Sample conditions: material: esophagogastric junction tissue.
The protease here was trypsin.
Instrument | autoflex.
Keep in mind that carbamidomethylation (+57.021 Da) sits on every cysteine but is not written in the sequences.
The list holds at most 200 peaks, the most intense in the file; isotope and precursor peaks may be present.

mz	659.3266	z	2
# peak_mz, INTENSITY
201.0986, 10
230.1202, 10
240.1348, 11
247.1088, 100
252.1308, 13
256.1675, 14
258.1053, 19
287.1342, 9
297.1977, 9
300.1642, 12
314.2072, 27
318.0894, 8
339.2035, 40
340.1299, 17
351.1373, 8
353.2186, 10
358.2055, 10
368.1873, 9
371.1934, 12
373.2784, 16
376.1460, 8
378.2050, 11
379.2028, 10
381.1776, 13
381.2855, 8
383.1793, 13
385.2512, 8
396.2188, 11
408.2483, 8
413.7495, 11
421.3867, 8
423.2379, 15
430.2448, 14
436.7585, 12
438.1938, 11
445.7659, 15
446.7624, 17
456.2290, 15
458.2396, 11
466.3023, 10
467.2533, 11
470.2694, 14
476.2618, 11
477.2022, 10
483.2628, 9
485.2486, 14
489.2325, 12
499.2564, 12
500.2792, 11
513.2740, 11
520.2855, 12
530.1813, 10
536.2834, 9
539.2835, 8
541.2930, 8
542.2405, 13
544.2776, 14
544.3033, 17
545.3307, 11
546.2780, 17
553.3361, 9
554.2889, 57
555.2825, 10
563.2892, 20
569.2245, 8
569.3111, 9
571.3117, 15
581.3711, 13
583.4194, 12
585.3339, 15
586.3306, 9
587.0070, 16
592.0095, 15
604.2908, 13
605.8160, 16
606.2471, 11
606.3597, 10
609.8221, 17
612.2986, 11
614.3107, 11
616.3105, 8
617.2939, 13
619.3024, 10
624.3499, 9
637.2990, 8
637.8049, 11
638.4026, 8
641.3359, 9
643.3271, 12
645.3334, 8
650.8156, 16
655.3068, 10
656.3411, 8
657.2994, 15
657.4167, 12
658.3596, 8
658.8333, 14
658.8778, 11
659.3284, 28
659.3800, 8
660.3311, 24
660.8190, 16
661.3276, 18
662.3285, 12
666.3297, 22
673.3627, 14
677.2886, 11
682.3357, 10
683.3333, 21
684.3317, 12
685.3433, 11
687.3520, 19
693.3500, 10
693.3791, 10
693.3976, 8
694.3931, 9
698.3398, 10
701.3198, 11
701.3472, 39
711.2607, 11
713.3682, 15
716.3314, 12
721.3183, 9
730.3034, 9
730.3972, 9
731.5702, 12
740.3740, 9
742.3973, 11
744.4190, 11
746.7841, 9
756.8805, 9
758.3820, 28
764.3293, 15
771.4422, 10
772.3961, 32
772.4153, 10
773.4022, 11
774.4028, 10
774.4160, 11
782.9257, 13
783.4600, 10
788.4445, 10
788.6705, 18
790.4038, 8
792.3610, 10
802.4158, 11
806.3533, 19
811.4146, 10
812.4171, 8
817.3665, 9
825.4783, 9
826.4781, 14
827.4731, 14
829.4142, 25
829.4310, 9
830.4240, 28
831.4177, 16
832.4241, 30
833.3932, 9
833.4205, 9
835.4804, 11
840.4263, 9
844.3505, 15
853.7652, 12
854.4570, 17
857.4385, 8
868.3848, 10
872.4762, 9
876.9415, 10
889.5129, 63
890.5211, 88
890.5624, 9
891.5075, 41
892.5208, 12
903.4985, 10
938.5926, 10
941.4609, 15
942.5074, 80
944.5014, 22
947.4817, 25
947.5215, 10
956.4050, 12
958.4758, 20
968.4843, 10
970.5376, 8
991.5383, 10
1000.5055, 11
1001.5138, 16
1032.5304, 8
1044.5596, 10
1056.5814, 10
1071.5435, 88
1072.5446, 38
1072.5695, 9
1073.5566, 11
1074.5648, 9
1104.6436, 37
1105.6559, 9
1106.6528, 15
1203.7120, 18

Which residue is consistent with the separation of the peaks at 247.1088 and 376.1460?
The difference is 129.0372, which corresponds to glutamate (E), residue mass 129.0426.

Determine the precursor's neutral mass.
Evaluating 2 × (m/z − 1.00728) gives 1316.639 Da.

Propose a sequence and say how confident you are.
#1 APALGGSFAGLEPM (confident, 99%)

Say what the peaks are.
247.11 = y2 +PM; 376.15 = y3 +E; 489.23 = y4 +L; 617.29 = y6 +AG; 240.13 = b3 +APA; 353.22 = b4 +L; 467.25 = b6 +GG; 554.29 = b7 +S; 701.35 = b8 +F; 772.40 = b9 +A; 829.41 = b10 +G; 942.51 = b11 +L; 1071.54 = b12 +E; 833.39 = y8-H2O; 536.28 = b7-H2O; 811.41 = b10-H2O; 673.36 = a8; 650.82 = p-NH3 2+; 659.33 = p 2+; 339.20 = internal-PALG; 371.19 = internal-AGLE; 396.22 = internal-PALGG; 773.40 = b9 13C; 774.40 = b9 13C2; 812.42 = b10-H2O 13C; 1072.54 = b12 13C; 1073.56 = b12 13C2; 1074.56 = b12 13C3

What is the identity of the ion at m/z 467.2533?
The ion b6 gives the peak at m/z 467.2533; it corresponds to the first 6 residues (APALGG), charge 1+.

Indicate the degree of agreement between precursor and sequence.
Using the theoretical m/z of 659.3290, one obtains an error of -3.7 ppm.